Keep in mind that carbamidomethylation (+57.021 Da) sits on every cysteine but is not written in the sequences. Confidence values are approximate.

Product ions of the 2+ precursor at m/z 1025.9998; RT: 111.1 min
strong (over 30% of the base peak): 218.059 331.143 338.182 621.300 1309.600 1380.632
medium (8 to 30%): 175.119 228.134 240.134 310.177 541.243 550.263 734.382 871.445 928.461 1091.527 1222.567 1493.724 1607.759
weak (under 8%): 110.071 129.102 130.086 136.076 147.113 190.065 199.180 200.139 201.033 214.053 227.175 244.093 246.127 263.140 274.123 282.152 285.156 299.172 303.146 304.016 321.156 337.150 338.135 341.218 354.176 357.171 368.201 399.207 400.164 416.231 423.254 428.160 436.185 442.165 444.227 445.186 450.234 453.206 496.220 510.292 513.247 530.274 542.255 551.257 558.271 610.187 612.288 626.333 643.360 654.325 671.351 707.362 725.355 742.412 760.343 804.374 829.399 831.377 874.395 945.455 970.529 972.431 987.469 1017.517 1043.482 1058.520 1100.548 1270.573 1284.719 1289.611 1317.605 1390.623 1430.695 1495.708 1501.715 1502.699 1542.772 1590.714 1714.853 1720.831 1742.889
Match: GCIINIASMYGHIAPDYR, probability 99%
Modifications: only the fixed ones
Molecular formula: C90H139N25O26S2
Mass error: +4.2 ppm
Backbone bonds with an ion: 16 of 17
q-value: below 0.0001
Order not fixed by the main ion series: G1-C2
Labelled peaks: 175.119 -> y1+; 338.182 -> y2+; 453.206 -> y3+; 550.263 -> y4+; 621.300 -> y5+; 734.382 -> y6+; 871.445 -> y7+; 928.461 -> y8+; 1091.527 -> y9+; 1222.567 -> y10+; 1309.600 -> y11+; 1380.632 -> y12+; 1493.724 -> y13+; 1607.759 -> y14+; 804.374 -> y14++; 1720.831 -> y15+; 218.059 -> b2+; 331.143 -> b3+; 444.227 -> b4+; 558.271 -> b5+; 671.351 -> b6+; 1317.605 -> b12+; 1430.695 -> b13+; 1501.715 -> b14+; 321.156 -> y2-NH3+; 436.185 -> y3-NH3+; 541.243 -> b5-NH3+; 654.325 -> b6-NH3+; 725.355 -> b7-NH3+; 190.065 -> a2+; 303.146 -> a3+; 416.231 -> a4+; 530.274 -> a5+; 643.360 -> a6+; 1289.611 -> a12+; 199.180 -> internal-II-CO; 200.139 -> internal-IN-CO; 227.175 -> internal-II; 228.134 -> internal-IN; 246.127 -> internal-CI-CO; 274.123 -> internal-CI; 299.172 -> internal-NIA; 341.218 -> internal-IIN; 110.071 -> immonium H; 136.076 -> immonium Y
Likely co-fragmented peptide: FPLRVELDSLNEESLYK (2+), giving 147.113 -> y1+; 310.177 -> y2+; 510.292 -> y4+; 970.529 -> b8+; 1542.772 -> b13+; 1742.889 -> b15+

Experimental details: The biological material was derived from Helicobacter cinaedi CCUG 18818 = ATCC BAA-847. Sample details: strain: ATCC BAA-847. Digested with trypsin. Which instrument? Q Exactive HF.